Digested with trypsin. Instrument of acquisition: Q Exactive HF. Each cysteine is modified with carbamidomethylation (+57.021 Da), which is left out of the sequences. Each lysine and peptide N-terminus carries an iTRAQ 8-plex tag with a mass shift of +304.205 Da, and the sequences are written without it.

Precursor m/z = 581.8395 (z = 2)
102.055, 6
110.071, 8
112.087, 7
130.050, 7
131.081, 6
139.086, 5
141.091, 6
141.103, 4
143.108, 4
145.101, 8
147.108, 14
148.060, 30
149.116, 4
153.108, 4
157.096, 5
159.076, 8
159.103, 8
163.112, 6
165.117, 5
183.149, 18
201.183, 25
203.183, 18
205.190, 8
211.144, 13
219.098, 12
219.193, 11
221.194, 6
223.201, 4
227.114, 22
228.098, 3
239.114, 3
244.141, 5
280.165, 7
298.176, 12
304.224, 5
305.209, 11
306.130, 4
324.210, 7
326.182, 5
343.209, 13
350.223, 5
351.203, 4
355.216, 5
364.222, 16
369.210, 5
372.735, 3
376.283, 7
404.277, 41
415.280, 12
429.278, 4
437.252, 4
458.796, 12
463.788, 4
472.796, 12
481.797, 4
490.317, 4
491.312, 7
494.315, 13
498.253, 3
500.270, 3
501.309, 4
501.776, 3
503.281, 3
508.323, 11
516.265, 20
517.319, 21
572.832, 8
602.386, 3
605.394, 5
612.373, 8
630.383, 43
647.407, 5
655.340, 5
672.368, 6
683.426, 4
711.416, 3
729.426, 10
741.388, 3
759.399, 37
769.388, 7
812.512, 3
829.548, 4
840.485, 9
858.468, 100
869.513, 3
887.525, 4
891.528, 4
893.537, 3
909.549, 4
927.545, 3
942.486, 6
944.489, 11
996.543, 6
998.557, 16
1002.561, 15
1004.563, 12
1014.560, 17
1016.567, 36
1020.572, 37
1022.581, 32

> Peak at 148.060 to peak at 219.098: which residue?
Gap: 71.038 | Match: alanine (A) | Residue mass: 71.037

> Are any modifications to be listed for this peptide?
No, none.

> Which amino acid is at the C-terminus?
Glutamate, i.e. E.

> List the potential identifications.
VSRPLSAE - firm

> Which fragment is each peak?
102.055 immonium E, 112.087 immonium R-NH3, 130.050 y(1)-H2O, 148.060 y(1), 219.098 y(2), 280.165 int PLS-H2O, 298.176 int PLS, 306.130 y(3), 364.222 b(4)-NH3^2, 369.210 int PLSA, 372.735 b(4)^2, 376.283 a(1), 404.277 b(1), 429.278 b(5)^2, 463.788 b(6)-H2O^2, 472.796 b(6)^2, 491.312 b(2), 498.253 y(5)-H2O, 516.265 y(5), 572.832 prec-H2O^2, 630.383 b(3)-NH3, 647.407 b(3), 655.340 y(6)-NH3, 672.368 y(6), 741.388 y(7)-H2O, 759.399 y(7), 927.545 b(6)-NH3

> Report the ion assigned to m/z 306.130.
The peak at m/z 306.130 is assigned to y(3), which represents the last 3 residues (SAE), charge 1+.